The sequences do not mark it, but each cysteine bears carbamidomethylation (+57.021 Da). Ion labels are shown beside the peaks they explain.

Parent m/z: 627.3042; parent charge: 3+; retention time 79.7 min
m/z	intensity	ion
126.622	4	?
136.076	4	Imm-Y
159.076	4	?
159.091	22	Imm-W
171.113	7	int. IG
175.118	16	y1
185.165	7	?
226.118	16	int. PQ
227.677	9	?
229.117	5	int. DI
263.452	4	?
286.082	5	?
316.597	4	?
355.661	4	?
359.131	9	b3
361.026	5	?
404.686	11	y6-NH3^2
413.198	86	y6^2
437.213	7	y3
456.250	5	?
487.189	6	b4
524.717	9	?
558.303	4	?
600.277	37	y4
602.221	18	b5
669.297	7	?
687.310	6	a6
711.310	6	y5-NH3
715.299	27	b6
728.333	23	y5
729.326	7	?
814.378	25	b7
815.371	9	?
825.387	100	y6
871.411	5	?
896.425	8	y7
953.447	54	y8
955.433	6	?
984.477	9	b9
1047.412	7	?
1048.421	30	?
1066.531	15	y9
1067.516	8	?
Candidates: {"DGWQDIVIGAPQYFDR": 0.99}
Mods: none
Formula: C86H122N22O26
Theoretical neutral mass: 1878.8901 Da
Error: +0.4 ppm
Explained intensity: 78%
Cleavages seen: 12 of 15
From protein: Integrin alpha-6 (ITGA6, P23229)
Location: 367-382
Neutral mass: 1878.891 Da
Order not shown by the fragments: D1-W3, F14-D15

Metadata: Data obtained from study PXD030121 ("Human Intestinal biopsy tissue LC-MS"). The biological material was derived from Homo sapiens. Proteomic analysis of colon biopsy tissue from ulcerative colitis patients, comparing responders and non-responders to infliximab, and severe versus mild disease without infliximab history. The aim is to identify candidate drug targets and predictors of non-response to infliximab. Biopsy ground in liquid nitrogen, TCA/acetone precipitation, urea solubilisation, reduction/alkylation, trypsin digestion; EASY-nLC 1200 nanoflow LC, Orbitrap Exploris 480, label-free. Sample conditions: material: colon biopsy tissue; clinical group: severe ulcerative colitis; treatment: none (no infliximab history). enzyme=trypsin. Instrument = Orbitrap Exploris 480; fragmentation = HCD.